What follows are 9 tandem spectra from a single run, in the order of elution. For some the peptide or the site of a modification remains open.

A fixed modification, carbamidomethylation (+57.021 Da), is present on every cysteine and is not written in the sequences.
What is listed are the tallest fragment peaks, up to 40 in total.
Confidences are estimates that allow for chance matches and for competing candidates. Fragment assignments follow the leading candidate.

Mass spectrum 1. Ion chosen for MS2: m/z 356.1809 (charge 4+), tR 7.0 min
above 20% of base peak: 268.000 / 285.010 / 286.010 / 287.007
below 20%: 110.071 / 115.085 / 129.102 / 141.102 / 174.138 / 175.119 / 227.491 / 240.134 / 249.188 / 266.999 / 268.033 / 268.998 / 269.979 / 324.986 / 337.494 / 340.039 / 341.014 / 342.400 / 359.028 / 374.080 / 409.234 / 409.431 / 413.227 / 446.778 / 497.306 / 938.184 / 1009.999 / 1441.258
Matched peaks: none
Candidate sequences: no peptide assigned
Measured neutral mass: 1420.694 Da

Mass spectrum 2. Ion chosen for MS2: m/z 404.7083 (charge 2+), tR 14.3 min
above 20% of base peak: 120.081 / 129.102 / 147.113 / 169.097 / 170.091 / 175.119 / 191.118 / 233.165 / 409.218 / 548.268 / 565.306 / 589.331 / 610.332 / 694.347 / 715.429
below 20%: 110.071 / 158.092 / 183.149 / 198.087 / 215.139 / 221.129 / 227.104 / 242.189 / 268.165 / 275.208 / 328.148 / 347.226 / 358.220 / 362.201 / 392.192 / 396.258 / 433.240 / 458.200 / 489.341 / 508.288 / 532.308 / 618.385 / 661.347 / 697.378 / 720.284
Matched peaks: 147.113 is y1 +K, 362.201 is y3 +TN, 433.240 is y4 +A, 661.347 is y6 +ID, 548.268 is b5, 129.102 is y1-H2O, 233.165 is a2, 120.081 is F immonium
Candidate sequences:
#1 FIDATNK, 0.85
#2 something else, 0.15
Intensity explained: 28%
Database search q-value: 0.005
Measured neutral mass: 807.402 Da

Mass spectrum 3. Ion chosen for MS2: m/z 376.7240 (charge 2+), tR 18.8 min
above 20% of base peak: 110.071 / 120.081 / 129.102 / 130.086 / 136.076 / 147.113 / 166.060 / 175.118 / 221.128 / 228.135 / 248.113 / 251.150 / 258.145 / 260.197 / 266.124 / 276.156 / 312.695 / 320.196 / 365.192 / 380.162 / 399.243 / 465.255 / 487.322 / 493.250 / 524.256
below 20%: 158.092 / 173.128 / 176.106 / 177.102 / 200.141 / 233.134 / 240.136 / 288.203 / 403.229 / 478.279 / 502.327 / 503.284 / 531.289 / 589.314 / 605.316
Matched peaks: none
Candidate sequences: none found
Measured neutral mass: 751.433 Da

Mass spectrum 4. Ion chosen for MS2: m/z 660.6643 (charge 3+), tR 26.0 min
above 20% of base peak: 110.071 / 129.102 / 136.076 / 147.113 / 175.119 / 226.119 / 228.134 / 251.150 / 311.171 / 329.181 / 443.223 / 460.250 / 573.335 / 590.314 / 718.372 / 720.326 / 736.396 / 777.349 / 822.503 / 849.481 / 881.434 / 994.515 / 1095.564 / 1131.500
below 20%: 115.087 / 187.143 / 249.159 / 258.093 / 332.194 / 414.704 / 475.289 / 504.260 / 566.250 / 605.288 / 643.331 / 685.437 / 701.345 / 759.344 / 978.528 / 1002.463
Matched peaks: none
Candidate sequences: unidentified
Measured neutral mass: 1978.971 Da

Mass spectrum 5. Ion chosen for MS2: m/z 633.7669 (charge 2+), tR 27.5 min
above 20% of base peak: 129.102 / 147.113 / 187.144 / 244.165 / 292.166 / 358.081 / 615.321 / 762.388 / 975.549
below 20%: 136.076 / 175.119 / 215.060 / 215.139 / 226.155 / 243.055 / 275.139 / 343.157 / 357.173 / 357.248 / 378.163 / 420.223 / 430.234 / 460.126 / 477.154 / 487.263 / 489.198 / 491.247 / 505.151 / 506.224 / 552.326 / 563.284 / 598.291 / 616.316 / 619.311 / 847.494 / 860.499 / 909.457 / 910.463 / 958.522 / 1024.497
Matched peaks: none
Candidate sequences: none found
Measured neutral mass: 1265.519 Da

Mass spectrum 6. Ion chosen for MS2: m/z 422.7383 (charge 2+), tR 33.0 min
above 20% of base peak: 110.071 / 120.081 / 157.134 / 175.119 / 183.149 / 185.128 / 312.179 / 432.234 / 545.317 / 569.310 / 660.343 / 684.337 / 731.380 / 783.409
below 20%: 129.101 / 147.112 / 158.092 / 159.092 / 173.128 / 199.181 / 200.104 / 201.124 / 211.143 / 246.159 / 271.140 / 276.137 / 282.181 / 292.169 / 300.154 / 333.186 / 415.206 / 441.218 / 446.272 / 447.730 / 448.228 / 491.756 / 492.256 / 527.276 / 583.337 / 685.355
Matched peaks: 175.119 is y1 +R, 246.159 is y2 +A, 432.234 is y3 +W, 545.317 is y4 +I, 660.343 is y5 +D, 731.380 is y6 +A, 185.128 is b2 +LA, 300.154 is b3 +D, 158.092 is y1-NH3, 415.206 is y3-NH3, 157.134 is a2, 159.092 is W immonium
Candidate sequences:
#1 LADIWAR, 0.95
Intensity explained: 51%
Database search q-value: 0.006
Measured neutral mass: 843.462 Da

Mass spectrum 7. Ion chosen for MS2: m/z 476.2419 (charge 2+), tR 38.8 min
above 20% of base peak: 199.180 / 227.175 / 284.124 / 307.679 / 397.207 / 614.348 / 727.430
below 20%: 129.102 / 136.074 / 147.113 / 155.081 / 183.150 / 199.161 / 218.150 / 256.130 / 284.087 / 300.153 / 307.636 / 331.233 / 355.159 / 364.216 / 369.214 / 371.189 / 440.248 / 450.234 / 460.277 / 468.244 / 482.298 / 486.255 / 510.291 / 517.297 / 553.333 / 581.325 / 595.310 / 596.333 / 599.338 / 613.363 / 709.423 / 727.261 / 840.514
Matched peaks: none
Candidate sequences: unknown
Measured neutral mass: 950.469 Da

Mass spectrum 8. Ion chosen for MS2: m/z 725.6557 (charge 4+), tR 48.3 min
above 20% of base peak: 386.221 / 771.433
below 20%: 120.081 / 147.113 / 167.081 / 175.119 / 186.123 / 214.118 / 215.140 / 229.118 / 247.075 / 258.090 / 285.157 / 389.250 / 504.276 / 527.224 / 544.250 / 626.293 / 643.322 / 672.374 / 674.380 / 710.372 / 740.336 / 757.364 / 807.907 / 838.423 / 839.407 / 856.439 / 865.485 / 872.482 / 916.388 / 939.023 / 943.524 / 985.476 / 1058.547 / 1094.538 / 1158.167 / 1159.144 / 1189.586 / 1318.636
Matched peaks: none
Candidate sequences: unassigned
Measured neutral mass: 2898.594 Da

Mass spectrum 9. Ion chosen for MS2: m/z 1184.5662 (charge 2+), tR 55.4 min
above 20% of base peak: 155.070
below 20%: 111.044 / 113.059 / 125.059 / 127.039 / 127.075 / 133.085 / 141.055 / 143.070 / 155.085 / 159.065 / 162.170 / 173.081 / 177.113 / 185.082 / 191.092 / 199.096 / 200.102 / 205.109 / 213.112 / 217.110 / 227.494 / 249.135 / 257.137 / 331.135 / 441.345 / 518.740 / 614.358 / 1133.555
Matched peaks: none
Candidate sequences: unassigned
Measured neutral mass: 2367.118 Da

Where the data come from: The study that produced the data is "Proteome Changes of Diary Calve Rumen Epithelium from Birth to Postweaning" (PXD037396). The sample was obtained from Bos taurus. Rumen epithelium ground in liquid nitrogen, lysed in urea buffer, reduced, alkylated, acetone precipitated, trypsin digested and C18 desalted. Label-free nanoLC-MS/MS on a C18 column with a Q Exactive HF, data-dependent top-40 HCD. The sample: strain: Holstein; material: rumen epithelium. The digestion used trypsin. Run on Q Exactive HF, fragmented with HCD.